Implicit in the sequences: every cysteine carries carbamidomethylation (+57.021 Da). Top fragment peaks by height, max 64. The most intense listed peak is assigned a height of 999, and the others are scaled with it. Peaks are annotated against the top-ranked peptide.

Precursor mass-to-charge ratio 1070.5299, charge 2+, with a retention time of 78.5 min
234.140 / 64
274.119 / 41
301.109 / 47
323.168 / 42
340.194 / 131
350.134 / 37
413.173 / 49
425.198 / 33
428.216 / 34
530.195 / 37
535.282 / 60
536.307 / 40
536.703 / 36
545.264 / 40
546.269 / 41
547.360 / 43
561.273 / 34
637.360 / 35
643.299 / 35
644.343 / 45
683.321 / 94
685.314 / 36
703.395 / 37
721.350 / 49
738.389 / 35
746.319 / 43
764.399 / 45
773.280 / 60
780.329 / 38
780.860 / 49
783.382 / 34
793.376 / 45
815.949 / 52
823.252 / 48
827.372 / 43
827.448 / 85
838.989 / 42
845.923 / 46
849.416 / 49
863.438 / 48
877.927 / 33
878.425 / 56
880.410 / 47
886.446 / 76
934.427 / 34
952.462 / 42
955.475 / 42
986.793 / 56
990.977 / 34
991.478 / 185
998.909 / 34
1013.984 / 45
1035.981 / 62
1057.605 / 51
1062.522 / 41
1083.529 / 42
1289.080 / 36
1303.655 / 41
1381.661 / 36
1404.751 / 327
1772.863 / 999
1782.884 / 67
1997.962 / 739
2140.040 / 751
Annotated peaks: y(4) at 535.282, b(6)-NH3 at 545.264, y(13)-H2O++ at 780.860, y(6) at 793.376, y(15)-H2O++ at 877.927, y(15)-NH3++ at 878.425, y(7) at 880.410, y(17)-NH3++ at 990.977, y(15) at 1772.863, y(17) at 1997.962, precursor at 2140.040
Candidate peptides:
* AAPQPPEVEEVLSEEPYQK 90%
Calculated mass: 2139.0372 Da
Precursor error: +3.8 ppm
Intensity explained: 49%
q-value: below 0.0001
From protein: Uncharacterized protein C11C11.06c (SPBC11C11.06c, Q10195)
Organism: Schizosaccharomyces pombe
Observed mass: 2139.045 Da

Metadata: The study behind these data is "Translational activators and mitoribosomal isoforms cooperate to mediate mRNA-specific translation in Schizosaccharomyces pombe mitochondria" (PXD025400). The biological material was derived from Schizosaccharomyces pombe 927. Experimental condition: material: mitochondria; extract: anti-cMyc immunoprecipitate. Cleaved with trypsin. Mass spectrometer used: timsTOF Pro.